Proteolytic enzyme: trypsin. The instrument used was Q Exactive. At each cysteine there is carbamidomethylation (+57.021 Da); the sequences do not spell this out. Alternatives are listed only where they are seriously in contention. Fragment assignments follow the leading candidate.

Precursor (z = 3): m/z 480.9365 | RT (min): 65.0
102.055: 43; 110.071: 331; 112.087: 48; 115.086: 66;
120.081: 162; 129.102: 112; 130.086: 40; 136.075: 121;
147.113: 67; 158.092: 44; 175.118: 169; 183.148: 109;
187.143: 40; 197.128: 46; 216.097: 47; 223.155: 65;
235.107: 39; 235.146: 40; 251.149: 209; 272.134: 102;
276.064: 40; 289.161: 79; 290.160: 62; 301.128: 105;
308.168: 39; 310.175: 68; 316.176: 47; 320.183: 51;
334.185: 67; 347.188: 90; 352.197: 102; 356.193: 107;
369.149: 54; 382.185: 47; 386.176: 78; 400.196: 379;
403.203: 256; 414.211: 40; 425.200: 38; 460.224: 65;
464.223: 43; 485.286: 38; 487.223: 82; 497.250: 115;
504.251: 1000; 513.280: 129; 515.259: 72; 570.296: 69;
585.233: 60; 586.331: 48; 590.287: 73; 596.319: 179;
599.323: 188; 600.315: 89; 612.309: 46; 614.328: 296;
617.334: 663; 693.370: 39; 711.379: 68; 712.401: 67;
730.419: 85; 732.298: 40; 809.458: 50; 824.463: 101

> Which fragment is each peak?
110.07  H immonium
112.09  R-NH3 immonium
136.08  Y immonium
158.09  y1-NH3
175.12  y1
216.10  int TN
223.16  int HL-CO
235.15  a2
251.15  int HL
272.13  y2-NH3
289.16  y2
301.13  int YH
334.19  int HLT-H2O
347.19  b6-H2O++
352.20  int HLT
356.19  b6++
382.19  b3-H2O
386.18  y3-NH3
400.20  b3
403.20  y3
414.21  int YHL
485.29  a4
487.22  y4-NH3
504.25  y4
513.28  b4
515.26  int YHLT
586.33  a5
596.32  b5-H2O
599.32  y5-H2O
614.33  b5
617.33  y5
693.37  b6-H2O
711.38  b6
712.40  y6-H2O
730.42  y6
809.46  y7-H2O
824.46  b7

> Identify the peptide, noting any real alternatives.
VYHLTPLLTNNR (confident)

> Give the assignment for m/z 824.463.
Peak at m/z 824.463, assigned b7: the first 7 residues (VYHLTPL), charge 1+.

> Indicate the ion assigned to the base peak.
It is y4 at m/z 504.251: the last 4 residues (TNNR), charge 1+.

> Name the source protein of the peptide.
ARRB (MEDL_37092, A0A8S3SZS6), residues 290 to 301.

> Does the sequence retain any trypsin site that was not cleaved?
No, none.